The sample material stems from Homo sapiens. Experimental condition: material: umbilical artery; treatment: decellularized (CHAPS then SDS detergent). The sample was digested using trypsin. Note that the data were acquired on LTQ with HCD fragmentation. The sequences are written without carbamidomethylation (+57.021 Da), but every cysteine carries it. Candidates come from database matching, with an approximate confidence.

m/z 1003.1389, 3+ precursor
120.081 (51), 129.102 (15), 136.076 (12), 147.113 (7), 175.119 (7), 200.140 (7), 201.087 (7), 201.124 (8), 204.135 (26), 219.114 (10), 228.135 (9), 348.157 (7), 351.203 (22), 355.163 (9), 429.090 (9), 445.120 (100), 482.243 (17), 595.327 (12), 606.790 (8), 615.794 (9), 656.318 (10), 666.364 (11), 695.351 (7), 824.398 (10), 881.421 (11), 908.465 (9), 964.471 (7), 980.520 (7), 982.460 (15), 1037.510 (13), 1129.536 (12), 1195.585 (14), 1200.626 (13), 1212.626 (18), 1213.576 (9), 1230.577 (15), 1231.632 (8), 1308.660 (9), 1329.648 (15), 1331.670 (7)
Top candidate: KFNSFAEGTFTVFAEMYENQALMFGK - 0.99
Mods: none
Elemental formula: C139H199N31O40S2
Mass error: +0.6 ppm
Bonds covered: 15 of 25
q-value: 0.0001
Species: Homo sapiens
Precursor neutral mass: 3006.395 Da
Order taken from the database: K1-A6, F13-Y17, N19-Q20
Peak labels:
120.081	Imm-F
129.102	y1-18
136.076	Imm-Y
147.113	y1
201.087	AE internal
201.124	TV internal
204.135	y2
219.114	FA internal
348.157	FAE internal
351.203	y3
482.243	y4
595.327	y5
606.790	b11-18(2+)
615.794	b11(2+)
656.318	b12-18(2+)
666.364	y6
695.351	b6
824.398	b7
881.421	b8
908.465	y8
982.460	b9
1037.510	y9
1129.536	b10
1230.577	b11
1329.648	b12